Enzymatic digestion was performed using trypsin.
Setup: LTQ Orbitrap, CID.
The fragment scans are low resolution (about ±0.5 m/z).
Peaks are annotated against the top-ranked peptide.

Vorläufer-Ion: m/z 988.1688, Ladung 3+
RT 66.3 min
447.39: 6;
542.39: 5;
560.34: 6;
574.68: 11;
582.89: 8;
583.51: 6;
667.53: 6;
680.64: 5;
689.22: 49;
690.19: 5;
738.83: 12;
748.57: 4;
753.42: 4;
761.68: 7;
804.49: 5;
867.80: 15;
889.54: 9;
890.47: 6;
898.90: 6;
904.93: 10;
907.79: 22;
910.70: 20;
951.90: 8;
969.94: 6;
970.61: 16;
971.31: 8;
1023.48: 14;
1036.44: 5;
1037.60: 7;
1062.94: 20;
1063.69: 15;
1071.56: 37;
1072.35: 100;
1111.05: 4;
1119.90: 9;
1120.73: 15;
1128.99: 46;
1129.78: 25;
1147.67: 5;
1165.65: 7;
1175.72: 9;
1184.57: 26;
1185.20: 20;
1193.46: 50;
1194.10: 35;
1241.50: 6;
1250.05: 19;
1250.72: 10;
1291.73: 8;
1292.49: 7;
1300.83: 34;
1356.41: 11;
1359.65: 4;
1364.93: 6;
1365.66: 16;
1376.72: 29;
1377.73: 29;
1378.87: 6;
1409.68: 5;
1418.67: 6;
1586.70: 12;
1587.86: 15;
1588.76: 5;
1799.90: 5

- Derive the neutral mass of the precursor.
  The m/z less the proton mass (1.00728), all multiplied by 3, is 2961.485 Da.

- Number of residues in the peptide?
  28 amino acid residues.

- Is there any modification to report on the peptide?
  Negative.

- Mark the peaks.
  761.68 -> y7 | 889.54 -> y9 | 1036.44 -> y10 | 582.89 -> y11++ | 1376.72 -> y13 | 738.83 -> y14++ | 907.79 -> y17++ | 1023.48 -> y20++ | 1071.56 -> y21++ | 1128.99 -> y22++ | 1193.46 -> y23++ | 1364.93 -> y26++ | 1586.70 -> b15 | 1037.60 -> b19++ | 1194.10 -> b23++ | 1147.67 -> y11-NH3 | 1119.90 -> y22-H2O++ | 560.34 -> b5-H2O | 804.49 -> b7-NH3 | 689.22 -> y13++ or b6-H2O | 1250.05 -> y24++ or b24-H2O++ | 1377.73 -> y13 isotope

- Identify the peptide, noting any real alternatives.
  SFETIENPGSSPLKVPDQFGASVEKGNK - 0.99